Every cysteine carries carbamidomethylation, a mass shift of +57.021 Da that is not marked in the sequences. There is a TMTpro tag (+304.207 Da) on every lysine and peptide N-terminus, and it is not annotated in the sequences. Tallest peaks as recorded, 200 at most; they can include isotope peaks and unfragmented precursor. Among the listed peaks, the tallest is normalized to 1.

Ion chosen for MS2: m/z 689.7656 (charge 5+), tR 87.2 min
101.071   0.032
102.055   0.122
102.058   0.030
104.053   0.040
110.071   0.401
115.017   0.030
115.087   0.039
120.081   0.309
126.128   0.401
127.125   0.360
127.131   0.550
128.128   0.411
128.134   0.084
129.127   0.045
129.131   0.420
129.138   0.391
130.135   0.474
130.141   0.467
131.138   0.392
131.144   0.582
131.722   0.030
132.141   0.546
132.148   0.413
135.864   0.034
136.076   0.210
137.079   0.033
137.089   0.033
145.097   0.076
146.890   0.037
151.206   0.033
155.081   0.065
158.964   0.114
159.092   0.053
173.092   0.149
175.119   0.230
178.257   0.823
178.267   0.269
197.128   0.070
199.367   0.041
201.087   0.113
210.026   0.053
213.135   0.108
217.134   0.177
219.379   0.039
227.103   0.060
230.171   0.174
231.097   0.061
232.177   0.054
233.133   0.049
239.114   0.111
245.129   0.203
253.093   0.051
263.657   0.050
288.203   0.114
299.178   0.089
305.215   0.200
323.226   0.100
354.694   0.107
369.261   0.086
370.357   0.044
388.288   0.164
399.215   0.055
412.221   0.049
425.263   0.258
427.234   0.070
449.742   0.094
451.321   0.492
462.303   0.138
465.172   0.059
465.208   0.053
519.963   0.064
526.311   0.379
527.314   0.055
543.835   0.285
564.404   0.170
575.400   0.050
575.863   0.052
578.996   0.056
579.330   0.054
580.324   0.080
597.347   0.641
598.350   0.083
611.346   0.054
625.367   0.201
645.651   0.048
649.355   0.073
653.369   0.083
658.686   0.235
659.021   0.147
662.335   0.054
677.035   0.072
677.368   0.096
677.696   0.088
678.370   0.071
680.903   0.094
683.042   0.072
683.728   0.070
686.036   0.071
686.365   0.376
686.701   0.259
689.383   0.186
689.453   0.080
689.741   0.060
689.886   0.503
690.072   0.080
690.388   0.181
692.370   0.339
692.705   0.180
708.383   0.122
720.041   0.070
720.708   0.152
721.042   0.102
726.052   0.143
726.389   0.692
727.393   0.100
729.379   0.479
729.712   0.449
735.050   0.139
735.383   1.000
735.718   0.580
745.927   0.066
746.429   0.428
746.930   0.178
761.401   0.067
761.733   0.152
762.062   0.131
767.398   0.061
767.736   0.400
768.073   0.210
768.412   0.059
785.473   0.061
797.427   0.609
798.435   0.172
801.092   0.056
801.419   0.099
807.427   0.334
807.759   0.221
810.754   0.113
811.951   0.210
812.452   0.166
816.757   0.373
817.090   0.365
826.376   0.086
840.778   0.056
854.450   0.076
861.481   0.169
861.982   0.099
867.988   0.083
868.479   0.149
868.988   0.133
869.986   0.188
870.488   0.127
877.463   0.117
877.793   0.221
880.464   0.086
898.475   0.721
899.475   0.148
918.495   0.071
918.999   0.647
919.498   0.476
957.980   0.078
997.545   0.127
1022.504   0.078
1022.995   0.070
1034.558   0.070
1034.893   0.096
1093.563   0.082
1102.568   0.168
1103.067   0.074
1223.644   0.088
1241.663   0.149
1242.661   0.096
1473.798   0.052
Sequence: KWYYELMVDHTEPFVTAEATHLR - 99%
Mods: only the fixed ones; Theoretical neutral mass: 3443.7833 Da; Mass error: +2.4 ppm; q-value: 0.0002; Organism: Mus musculus; Precursor neutral mass: 3443.792 Da; Order not fixed by the main ion series: E5-L6
Matched peaks:
102.06 imm(E)
104.05 imm(M)
110.07 imm(H)
120.08 imm(F)
126.13 reporter
127.13 reporter
127.13 reporter
128.13 reporter
128.13 reporter
129.13 reporter
129.13 reporter
129.14 reporter
130.14 reporter
130.14 reporter
131.14 reporter
131.14 reporter
132.14 reporter
132.15 reporter
136.08 imm(Y)
137.08 imm(Y) 13C
145.10 TA-CO internal
155.08 TA-H2O internal
159.09 imm(W)
173.09 TA internal
175.12 y1
201.09 AE internal
213.14 y3++
217.13 PF-CO internal
227.10 EP internal
231.10 TE internal
239.11 HT internal
245.13 PF internal
253.09 DH internal
263.66 y4++
288.20 y2
299.18 y5++
305.22 cleaved tag
354.69 y6-H2O++
369.26 b1++
399.22 y7++
425.26 y3
449.74 y8++
462.30 b2++
465.21 HTEP internal
526.31 y4
527.31 y4 13C
543.84 b3++
580.32 y5-NH3
597.35 y5
598.35 y5 13C
625.37 b4++
658.69 b10+++
659.02 b10+++ 13C
686.37 prec-NH3^5
692.37 b11+++
692.71 b11+++ 13C
708.38 y6-H2O
726.39 y6
727.39 y6 13C
735.38 b12+++
735.72 b12+++ 13C
746.43 b6++
746.93 b6++ 13C
767.74 b13+++
768.07 b13+++ 13C
768.41 b13+++ 13C2
797.43 y7
798.44 y7 13C
811.95 b7++
812.45 b7++ 13C
816.76 b14+++
817.09 b14+++ 13C
861.48 b8++
861.98 b8++ 13C
880.46 y8-H2O
898.48 y8
899.48 y8 13C
919.00 b9++
919.50 b9++ 13C
997.55 y9
1093.56 b12-H2O++
1102.57 b12++
1103.07 b12++ 13C
1223.64 y11-H2O
1241.66 y11
1242.66 y11 13C

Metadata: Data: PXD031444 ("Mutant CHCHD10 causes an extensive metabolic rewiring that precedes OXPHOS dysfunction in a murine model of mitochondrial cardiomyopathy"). Sample species: Mus musculus. Sample details: material: heart. The protease used was trypsin. The mass spectrometer used was Orbitrap Fusion Lumos, with HCD as the fragmentation method.